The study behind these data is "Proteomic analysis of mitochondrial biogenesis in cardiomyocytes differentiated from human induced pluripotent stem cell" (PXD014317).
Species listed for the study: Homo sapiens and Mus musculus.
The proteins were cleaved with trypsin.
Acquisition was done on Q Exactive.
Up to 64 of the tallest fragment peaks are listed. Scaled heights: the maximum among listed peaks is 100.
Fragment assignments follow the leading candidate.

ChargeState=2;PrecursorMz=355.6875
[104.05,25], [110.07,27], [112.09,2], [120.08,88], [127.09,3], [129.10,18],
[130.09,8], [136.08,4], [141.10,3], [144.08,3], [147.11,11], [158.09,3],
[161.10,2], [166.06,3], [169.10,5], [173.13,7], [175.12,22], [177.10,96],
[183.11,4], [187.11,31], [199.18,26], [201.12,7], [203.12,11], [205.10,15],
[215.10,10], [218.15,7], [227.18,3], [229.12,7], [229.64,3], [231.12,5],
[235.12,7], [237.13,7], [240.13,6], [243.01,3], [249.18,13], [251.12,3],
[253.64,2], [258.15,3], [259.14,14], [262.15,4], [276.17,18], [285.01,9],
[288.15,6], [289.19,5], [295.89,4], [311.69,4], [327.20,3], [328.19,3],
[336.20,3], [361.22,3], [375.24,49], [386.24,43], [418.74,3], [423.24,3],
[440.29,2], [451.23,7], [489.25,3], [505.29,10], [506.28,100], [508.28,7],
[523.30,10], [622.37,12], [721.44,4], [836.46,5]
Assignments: 147.11 y1+ +K; 129.10 y1-H2O+; 130.09 y1-NH3+
Candidate sequences:
- KSSSSSK (confidence 60%)